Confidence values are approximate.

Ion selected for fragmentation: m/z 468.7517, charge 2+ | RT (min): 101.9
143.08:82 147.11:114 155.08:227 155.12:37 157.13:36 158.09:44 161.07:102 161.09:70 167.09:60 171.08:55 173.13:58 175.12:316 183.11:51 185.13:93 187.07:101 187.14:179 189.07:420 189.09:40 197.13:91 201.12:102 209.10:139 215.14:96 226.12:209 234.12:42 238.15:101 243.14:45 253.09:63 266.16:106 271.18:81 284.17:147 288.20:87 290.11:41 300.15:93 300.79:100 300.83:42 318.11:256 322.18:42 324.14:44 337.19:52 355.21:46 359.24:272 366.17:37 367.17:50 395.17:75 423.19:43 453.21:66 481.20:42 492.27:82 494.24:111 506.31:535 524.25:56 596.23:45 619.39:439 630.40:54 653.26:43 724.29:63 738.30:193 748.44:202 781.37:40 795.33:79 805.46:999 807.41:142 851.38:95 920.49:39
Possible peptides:
- MGELFALR (0.99)
Modifications: none | Elemental formula: C42H69N11O11S | Calculated mass: 935.4899 Da | Mass error: -1.1 ppm | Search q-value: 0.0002 | Organism: Rattus norvegicus | Neutral mass: 935.489 Da
Peak identities:
* 157.13 = int. AL-CO
* 158.09 = y1-NH3
* 161.07 = a2
* 175.12 = y1
* 185.13 = int. AL
* 187.07 = int. GE
* 189.07 = b2
* 215.14 = int. EL-CO
* 243.14 = int. EL
* 271.18 = y2-NH3
* 288.20 = y2
* 290.11 = a3
* 300.15 = int. GEL
* 318.11 = b3
* 359.24 = y3
* 506.31 = y4
* 619.39 = y5
* 748.44 = y6
* 805.46 = y7

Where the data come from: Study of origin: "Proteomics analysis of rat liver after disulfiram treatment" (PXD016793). Biological source: Rattus norvegicus. Sample details: strain: Sprague-Dawley; material: liver; treatment: none (standard diet alone); dose: 0 mg/kg body weight; medium: standard diet; time: 12 weeks. Proteolytic enzyme: trypsin. Which instrument and fragmentation? Q Exactive and HCD.